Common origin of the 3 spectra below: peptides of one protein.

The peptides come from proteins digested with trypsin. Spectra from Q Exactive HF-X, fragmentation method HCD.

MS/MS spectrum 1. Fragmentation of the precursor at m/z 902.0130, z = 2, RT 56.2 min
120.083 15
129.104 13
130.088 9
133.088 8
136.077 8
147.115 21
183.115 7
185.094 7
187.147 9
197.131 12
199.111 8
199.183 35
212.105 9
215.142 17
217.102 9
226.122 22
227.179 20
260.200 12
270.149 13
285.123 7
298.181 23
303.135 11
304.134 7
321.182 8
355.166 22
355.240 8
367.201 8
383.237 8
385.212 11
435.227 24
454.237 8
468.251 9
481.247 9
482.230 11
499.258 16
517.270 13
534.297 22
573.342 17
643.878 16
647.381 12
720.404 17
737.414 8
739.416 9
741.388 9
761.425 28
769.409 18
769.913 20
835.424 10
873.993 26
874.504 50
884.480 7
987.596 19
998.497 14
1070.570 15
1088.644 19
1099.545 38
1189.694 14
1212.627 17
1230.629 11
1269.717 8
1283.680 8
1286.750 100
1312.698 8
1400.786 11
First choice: LTTSNPTTLLNIVNSSK - firm, 99%
Fragment ions:
129.104,y1-H2O
130.088,y1-NH3
147.115,y1
187.147,a2
197.131,b2-H2O
199.111,internal PT
199.183,internal LL-CO
212.105,internal NP
215.142,b2
227.179,internal LL
285.123,internal TSN-H2O
298.181,b3-H2O
303.135,internal TSN
321.182,y3
385.212,b4-H2O
435.227,y4
499.258,b5-H2O
517.270,b5
534.297,y5
643.878,y12++
647.381,y6
761.425,y7
874.504,y8
987.596,y9
1088.644,y10
1189.694,y11
1269.717,b12
1286.750,y12
1400.786,y13

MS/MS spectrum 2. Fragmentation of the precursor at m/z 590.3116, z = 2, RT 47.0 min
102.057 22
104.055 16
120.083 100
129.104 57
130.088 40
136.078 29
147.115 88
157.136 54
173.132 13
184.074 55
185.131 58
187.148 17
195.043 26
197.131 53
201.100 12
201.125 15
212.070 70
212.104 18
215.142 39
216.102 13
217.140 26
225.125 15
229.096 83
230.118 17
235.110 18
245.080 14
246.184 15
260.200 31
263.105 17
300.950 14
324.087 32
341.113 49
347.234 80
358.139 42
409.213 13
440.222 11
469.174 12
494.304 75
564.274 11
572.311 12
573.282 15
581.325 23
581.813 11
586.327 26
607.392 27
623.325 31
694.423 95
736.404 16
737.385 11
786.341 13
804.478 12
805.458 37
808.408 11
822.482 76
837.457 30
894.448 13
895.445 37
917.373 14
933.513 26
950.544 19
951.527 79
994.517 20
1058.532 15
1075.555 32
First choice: NNEQSLFSIK - firm, 99%
Fragment ions:
102.057,immonium E
120.083,immonium F
129.104,y1-H2O
130.088,y1-NH3
147.115,y1
173.132,internal SL-CO
201.100,a2
201.125,internal SL
212.070,b2-NH3
216.102,internal QS
229.096,b2
235.110,internal FS
260.200,y2
341.113,b3-NH3
347.234,y3
358.139,b3
469.174,b4-NH3
494.304,y4
607.392,y5
694.423,y6
804.478,y7-H2O
805.458,y7-NH3
822.482,y7
933.513,y8-H2O
951.527,y8

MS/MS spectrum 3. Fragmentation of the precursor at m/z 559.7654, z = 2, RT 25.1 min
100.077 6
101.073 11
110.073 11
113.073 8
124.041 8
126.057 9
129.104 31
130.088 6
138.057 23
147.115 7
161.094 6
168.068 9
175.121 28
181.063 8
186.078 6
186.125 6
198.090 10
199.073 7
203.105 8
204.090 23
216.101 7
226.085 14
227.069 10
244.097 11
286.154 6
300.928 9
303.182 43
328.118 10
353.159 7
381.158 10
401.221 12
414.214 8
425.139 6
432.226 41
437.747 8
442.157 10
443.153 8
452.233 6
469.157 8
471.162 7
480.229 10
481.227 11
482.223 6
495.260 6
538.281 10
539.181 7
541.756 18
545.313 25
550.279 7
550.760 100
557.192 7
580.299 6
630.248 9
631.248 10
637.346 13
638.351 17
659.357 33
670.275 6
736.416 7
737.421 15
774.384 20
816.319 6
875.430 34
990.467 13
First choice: QDTDNLEQR - firm, 99%
Fragment ions:
101.073,a1
175.121,y1
216.101,a2
226.085,b2-H2O
227.069,b2-NH3
244.097,b2
286.154,y2-NH3
303.182,y2
328.118,b3-NH3
414.214,y3-H2O
432.226,y3
442.157,b4-H2O
545.313,y4
550.760,precursor-H2O++
557.192,b5-NH3
659.357,y5
670.275,b6-NH3
774.384,y6
875.430,y7
990.467,y8

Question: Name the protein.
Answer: DNA-binding response regulator (CKN69_12950, A0A2R8A2E9, Carnobacterium divergens).

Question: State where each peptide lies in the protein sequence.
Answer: LTTSNPTTLLNIVNSSK (36-52), QDTDNLEQR (113-121), NNEQSLFSIK (136-145).

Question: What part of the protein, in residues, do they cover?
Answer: Residues covered: 36; residues in the protein: 246; coverage: 15%.